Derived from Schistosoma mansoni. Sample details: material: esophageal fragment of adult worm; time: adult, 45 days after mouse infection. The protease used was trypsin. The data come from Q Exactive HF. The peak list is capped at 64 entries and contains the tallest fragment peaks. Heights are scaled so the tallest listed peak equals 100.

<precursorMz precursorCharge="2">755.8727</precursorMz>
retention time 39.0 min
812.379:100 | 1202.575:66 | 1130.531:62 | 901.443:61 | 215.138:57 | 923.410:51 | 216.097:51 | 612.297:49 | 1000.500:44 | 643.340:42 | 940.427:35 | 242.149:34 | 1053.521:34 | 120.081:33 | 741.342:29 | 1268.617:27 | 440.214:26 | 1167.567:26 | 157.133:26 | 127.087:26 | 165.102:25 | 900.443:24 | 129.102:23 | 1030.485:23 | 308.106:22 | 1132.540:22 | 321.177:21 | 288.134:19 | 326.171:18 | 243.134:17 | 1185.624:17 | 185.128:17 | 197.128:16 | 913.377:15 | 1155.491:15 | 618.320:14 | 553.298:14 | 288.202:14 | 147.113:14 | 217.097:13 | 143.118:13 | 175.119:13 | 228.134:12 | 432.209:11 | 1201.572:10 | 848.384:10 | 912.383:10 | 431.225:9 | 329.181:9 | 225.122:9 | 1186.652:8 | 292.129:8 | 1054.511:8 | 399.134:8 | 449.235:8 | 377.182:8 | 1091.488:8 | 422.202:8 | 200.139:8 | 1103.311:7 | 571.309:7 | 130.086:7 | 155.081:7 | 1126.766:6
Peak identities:
y1-H2O	129.102
y1-NH3	130.086
y1	147.113
a2	215.138
b2-H2O	225.122
b2	243.134
y3	321.177
b3-H2O	326.171
ITN internal	329.181
y4-H2O	431.225
y4-NH3	432.209
b4-H2O	440.214
y4	449.235
b5-H2O	553.298
b5	571.309
y5	612.297
y6	741.342
y7	812.379
y8-NH3	923.410
y9	1053.521
y10	1167.567
y11	1268.617
Proposed peptide: EITNLQAEYQSSK (0.99)
Molecular formula: C64H103N17O25; Monoisotopic mass: 1509.7311 Da; Precursor error: -0.2 ppm; Explained intensity: 39%; Measured neutral mass: 1509.731 Da; Order not fixed by the main ion series: E1-I2
Probably co-isolated: FC(+57.02)ATEGAEPEEIR (2+), giving y1 175.119, y2 288.202, b2 308.106, y5 643.340, y8 900.443, y10 1130.531, y11 1201.572